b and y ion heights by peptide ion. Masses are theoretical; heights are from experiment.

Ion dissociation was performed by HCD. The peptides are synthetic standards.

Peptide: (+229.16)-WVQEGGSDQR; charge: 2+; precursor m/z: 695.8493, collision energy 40
<pre>
- 175.12 66.0 = y1
- 303.18 100.0 = y2
- 416.25 56.0 = b1
- 418.20 3.0 = y3
- 505.24 2.0 = y4
- 515.32 29.0 = b2
- 562.26 3.0 = y5
- 619.28 21.0 = y6
- 643.38 18.0 = b3
- 748.32 6.0 = y7
- 772.42 9.0 = b4
- 829.44 5.0 = b5
- 876.38 6.0 = y8
- 886.46 5.0 = b6
- 973.49 2.0 = b7
- 975.45 12.0 = y9
- 1088.52 6.0 = b8
- 1216.58 5.0 = b9
</pre>

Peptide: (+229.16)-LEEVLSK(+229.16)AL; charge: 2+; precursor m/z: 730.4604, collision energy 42
<pre>
- 343.25 47.0 = b1
- 472.30 49.0 = b2
- 560.40 20.0 = y3
- 601.34 100.0 = b3
- 629.39 27.0 = b7^2
- 647.43 45.0 = y4
- 664.91 7.0 = b8^2
- 700.41 60.0 = b4
- 760.51 26.0 = y5
- 813.49 41.0 = b5
- 859.58 11.0 = y6
- 900.52 18.0 = b6
- 988.62 9.0 = y7
- 1117.67 11.0 = y8
</pre>

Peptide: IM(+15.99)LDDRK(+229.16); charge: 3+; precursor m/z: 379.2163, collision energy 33
<pre>
- 261.13 5.3 = b2
- 266.69 38.7 = y2^2
- 324.21 100.0 = y3^2
- 376.28 17.3 = y1
- 381.72 18.7 = y4^2
- 438.26 61.3 = y5^2
- 511.78 45.3 = y6^2
</pre>

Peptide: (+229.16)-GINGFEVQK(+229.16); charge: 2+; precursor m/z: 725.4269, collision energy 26
<pre>
- 287.19 42.0 = b1
- 376.28 76.0 = y1
- 400.28 99.0 = b2
- 504.33 92.0 = y2
- 514.32 59.0 = b3
- 571.34 22.0 = b4
- 603.40 81.0 = y3
- 718.41 42.0 = b5
- 732.45 53.0 = y4
- 847.45 100.0 = b6
- 879.51 20.0 = y5
- 936.54 75.0 = y6
- 946.52 66.0 = b7
- 1050.58 85.0 = y7
- 1074.58 61.0 = b8
- 1163.66 16.0 = y8
</pre>

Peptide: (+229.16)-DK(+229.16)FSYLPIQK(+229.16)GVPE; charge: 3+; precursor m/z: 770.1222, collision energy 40
<pre>
- 148.06 2.6 = y1
- 245.11 94.9 = y2
- 344.18 1.3 = y3
- 345.20 21.8 = b1
- 351.73 11.5 = b2^2
- 425.27 15.4 = b3^2
- 468.78 92.4 = b4^2
- 550.31 100.0 = b5^2
- 606.86 56.4 = b6^2
- 655.38 6.4 = b7^2
- 702.46 5.1 = b2
- 711.92 3.8 = b8^2
- 758.46 6.4 = y5
- 775.95 2.6 = b9^2
- 849.52 5.1 = b3
- 886.52 3.8 = y6
- 936.56 9.0 = b4
- 954.58 3.8 = b10^2
- 983.09 2.6 = b11^2
- 999.60 1.3 = y7
- 1096.66 6.4 = y8
- 1099.62 11.5 = b5
- 1212.70 7.7 = b6
</pre>

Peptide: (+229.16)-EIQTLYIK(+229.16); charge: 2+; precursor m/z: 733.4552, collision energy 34
<pre>
- 359.21 92.0 = b1
- 376.28 100.0 = y1
- 472.30 55.0 = b2
- 489.36 45.0 = y2
- 600.36 41.0 = b3
- 652.42 65.0 = y3
- 701.40 59.0 = b4
- 765.51 35.0 = y4
- 814.49 49.0 = b5
- 866.55 36.0 = y5
- 977.55 42.0 = b6
- 994.61 25.0 = y6
- 1090.63 22.0 = b7
- 1107.70 18.0 = y7
</pre>

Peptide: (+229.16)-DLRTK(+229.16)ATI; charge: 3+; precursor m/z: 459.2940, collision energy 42
<pre>
- 132.10 9.0 = y1
- 233.15 12.0 = y2
- 307.69 7.0 = b3^2
- 345.20 100.0 = b1
- 358.22 2.0 = b4^2
- 458.28 18.0 = b2
- 459.80 51.0 = y6^2
- 516.34 56.0 = y7^2
- 572.37 5.0 = b6^2
- 614.38 2.0 = b3
- 661.44 3.0 = y4
- 715.43 9.0 = b4
- 762.49 9.0 = y5
</pre>

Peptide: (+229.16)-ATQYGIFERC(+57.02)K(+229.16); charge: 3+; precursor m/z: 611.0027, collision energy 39
<pre>
- 268.66 5.0 = y2^2
- 301.21 43.0 = b1
- 346.71 40.0 = y3^2
- 376.28 49.0 = y1
- 402.26 24.0 = b2
- 411.23 4.0 = y4^2
- 484.76 4.0 = y5^2
- 530.31 73.0 = b3
- 536.31 71.0 = y2
- 541.30 4.0 = y6^2
- 569.82 16.0 = y7^2
- 648.35 16.0 = b9^2
- 651.35 18.0 = y8^2
- 692.41 10.0 = y3
- 693.38 25.0 = b4
- 715.38 21.0 = y9^2
- 750.40 100.0 = b5
- 765.90 43.0 = y10^2
- 821.45 7.0 = y4
- 863.48 45.0 = b6
- 968.52 8.0 = y5
- 1010.55 10.0 = b7
- 1138.62 12.0 = y7
- 1139.59 12.0 = b8
- 1301.69 8.0 = y8
</pre>